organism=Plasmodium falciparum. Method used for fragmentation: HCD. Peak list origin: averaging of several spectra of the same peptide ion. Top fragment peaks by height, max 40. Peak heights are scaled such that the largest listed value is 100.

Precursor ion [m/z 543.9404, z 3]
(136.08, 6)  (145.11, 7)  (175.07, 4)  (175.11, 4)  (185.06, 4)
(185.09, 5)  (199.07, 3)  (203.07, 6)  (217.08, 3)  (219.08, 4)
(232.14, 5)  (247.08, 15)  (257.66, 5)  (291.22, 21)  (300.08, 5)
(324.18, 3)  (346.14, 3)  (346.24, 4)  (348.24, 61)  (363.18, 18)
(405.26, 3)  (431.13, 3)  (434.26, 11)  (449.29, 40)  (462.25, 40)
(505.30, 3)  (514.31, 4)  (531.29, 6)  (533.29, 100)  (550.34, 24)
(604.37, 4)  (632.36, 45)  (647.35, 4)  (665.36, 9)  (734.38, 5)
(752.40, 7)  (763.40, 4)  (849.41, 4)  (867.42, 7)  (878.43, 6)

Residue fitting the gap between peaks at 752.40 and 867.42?
The separation is 115.02, consistent with aspartate (D) at residue mass 115.03.

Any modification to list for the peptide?
Yes. Modification(s): an iTRAQ 4-plex tag on the N-terminus and an iTRAQ 4-plex tag on K13.

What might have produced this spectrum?
[+144.1021]-SMVAVMDSDTTGK[+144.1021] 99%

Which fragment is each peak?
145.11 -> tag ion, 175.07 -> internal DS-CO, 185.06 -> internal DS-H2O, 199.07 -> internal DT-H2O, 203.07 -> internal DS, 217.08 -> internal DT, 219.08 -> internal MD-CO, 232.14 -> b(1), 247.08 -> internal MD, 291.22 -> y(1), 324.18 -> y(5)-H2O++, 346.14 -> internal VMD, 348.24 -> y(2), 363.18 -> b(2), 434.26 -> a(3), 449.29 -> y(3), 462.25 -> b(3), 505.30 -> a(4), 533.29 -> b(4), 550.34 -> y(4), 604.37 -> a(5), 632.36 -> b(5), 647.35 -> y(5)-H2O, 665.36 -> y(5), 734.38 -> y(6)-H2O, 752.40 -> y(6), 763.40 -> b(6), 849.41 -> y(7)-H2O, 867.42 -> y(7), 878.43 -> b(7)

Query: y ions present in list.
y1, y2, y3, y4, y5, y6 and y7.

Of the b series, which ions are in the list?
b1, b2, b3, b4, b5, b6 and b7.

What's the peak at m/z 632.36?
For m/z 632.36, the assignment is b(5): the first 5 residues (SMVAV), charge 1+.